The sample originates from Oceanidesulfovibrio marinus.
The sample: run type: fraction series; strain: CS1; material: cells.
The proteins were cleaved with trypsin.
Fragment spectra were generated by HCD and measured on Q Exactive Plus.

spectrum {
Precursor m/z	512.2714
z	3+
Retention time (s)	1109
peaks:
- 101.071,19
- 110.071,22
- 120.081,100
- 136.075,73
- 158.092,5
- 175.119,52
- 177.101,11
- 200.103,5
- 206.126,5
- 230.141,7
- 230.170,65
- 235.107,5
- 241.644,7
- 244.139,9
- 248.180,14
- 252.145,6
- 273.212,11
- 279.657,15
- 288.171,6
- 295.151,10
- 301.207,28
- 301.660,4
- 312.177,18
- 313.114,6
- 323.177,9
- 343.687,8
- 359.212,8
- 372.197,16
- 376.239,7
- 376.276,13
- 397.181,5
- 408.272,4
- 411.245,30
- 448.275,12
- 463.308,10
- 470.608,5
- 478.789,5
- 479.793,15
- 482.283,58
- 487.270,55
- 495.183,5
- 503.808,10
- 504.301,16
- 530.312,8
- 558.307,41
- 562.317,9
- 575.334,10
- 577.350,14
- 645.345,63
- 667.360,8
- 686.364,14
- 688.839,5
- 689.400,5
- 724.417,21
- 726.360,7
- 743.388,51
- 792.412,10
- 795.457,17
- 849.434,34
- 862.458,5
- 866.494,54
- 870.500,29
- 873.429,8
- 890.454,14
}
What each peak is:
175.119	y1
312.177	y2
411.245	y3
206.126	y3²⁺
482.283	y4
241.644	y4²⁺
645.345	y5
323.177	y5²⁺
792.412	y6
849.434	y7
359.212	b1
487.270	b2
558.307	b3
686.364	b4
743.388	b5
890.454	b6
158.092	y1-NH3
295.151	y2-NH3
726.360	b5-NH3
873.429	b6-NH3
530.312	a3
862.458	a6
200.103	internal-QA
235.107	internal-YA
101.071	Imm-Q
110.071	Imm-H
120.081	Imm-F
136.075	Imm-Y
230.170	intact tag
Plausible peptides:
  [TMT6plex]-EQAQGFYAVHR (0.99)
Modifications: a TMT 6/10/11-plex tag on the N-terminus; Chemical formula: C66[13C]4H104N19[15N]O19; Error: +2.1 ppm; Explained intensity: 66%; Backbone bonds with an ion: 10 of 10; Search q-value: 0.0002; Taxon: Oceanidesulfovibrio marinus; Measured neutral mass: 1533.792 Da